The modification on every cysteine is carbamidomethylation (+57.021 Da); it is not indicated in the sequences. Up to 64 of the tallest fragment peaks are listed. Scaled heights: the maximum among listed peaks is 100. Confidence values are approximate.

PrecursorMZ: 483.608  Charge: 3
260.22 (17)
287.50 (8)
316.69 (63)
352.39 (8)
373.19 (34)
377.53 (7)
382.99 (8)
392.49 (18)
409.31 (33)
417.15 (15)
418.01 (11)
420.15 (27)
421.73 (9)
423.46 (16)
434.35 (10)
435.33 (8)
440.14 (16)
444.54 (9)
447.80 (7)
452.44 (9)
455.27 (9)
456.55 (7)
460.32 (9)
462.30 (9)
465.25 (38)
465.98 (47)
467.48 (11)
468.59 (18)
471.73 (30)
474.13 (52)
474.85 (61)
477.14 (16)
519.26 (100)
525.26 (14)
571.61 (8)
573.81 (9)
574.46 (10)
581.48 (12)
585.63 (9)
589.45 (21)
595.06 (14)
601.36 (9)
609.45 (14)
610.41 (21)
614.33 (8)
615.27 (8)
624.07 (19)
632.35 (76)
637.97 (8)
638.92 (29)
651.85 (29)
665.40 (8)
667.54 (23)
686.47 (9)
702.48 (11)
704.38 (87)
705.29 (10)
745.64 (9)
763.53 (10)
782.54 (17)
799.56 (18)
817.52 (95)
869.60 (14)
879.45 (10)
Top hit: HGPQVLIDTDLLK
Conf.: high, 99%
Backbone bonds with an ion: 7 of 12 | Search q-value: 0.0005 | Protein: Putative cysteine protease YraA (yraA, O06006) | Position in protein: 104-116 | Protein's organism: Bacillus subtilis | Neutral mass: 1447.802 Da | Termini: one end was not made by the enzyme | Residues whose order the peaks leave open: H1-Q4, T9-L11
Fragment ions: 260.22 is y2 | 316.69 is b6^2 | 373.19 is y3 or b7^2 | 409.31 is y7^2 | 420.15 is b4 | 465.98 is y8^2 | 519.26 is b5 | 589.45 is y5 | 614.33 is b6-H2O | 632.35 is b6 | 651.85 is b12^2 | 704.38 is y6 | 705.29 is y6 iso1 | 817.52 is y7

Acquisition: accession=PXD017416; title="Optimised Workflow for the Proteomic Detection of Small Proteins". Source species: Bacillus subtilis subsp. subtilis str. 168. It compares small protein enrichment on small-pore solid phase material, alternative proteases to trypsin (Lys-C, Arg-C, chymotrypsin) and a proteogenomic search database, and applies the protocol to cells grown under 14 conditions. Sample details: strain: 168 trp+; material: cells; extract: trypsin digest; method: LTQ Orbitrap Elite, CID. The sample was digested using trypsin. The technique used to fragment the peptides was CID. Fragment tolerance: 0.5 m/z.